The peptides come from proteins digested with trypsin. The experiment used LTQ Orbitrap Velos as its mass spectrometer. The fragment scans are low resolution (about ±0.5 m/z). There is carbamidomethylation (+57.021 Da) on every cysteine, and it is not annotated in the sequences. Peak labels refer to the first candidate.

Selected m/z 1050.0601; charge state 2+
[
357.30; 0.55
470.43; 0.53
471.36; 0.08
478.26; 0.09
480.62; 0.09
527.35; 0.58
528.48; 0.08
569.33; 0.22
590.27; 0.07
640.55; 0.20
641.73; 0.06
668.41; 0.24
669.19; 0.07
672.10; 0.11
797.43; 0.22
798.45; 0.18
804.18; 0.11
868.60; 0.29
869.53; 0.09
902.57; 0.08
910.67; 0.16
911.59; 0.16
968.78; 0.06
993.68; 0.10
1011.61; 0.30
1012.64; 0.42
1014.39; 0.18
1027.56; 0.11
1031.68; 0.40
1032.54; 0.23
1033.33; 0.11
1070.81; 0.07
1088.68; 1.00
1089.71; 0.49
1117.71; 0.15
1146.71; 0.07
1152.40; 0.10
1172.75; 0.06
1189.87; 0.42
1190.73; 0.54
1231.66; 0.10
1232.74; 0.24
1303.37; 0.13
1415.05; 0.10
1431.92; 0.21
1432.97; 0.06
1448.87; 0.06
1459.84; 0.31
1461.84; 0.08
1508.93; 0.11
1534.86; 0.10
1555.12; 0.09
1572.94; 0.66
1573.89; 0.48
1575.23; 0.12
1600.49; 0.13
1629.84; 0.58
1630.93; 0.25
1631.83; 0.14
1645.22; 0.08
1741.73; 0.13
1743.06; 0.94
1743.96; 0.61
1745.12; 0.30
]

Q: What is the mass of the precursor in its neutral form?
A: (m/z − 1.00728) × 2 = 2098.106 Da.

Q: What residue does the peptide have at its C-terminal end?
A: Lysine, symbol K.

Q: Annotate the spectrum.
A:
357.30: y(3) +PLK
470.43: y(4) +L
527.35: y(5) +G
640.55: y(6) +I
868.60: y(8) +DL
1031.68: y(9) +Y
1088.68: y(10) +G
1189.87: y(11) +T
1431.92: y(13) +EL
902.57: y(16)++ +CLV
569.33: b(5)
668.41: b(6) +V
797.43: b(7) +E
910.67: b(8) +L
1011.61: b(9) +T
1231.66: b(11) +GY
1459.84: b(13) +DL
1572.94: b(14) +I
1629.84: b(15) +G
1743.06: b(16) +L
1070.81: y(10)-H2O
1172.75: y(11)-NH3
471.36: y(4) isotope
528.48: y(5) isotope
641.73: y(6) isotope
869.53: y(8) isotope
1032.54: y(9) isotope
1089.71: y(10) isotope
1432.97: y(13) isotope
1573.89: b(14) isotope
1630.93: b(15) isotope
1743.96: b(16) isotope

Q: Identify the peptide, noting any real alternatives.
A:
1. (pyro)-QPSCLVELTGYDLIGLPLK: 99%

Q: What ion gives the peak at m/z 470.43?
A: The ion y(4) gives the peak at m/z 470.43; it corresponds to the last 4 residues (LPLK), charge 1+.

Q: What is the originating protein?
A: Uncharacterized protein (POPTR_004G226700v4, A0ACC0T6P5, Populus trichocarpa), residues 348 to 366.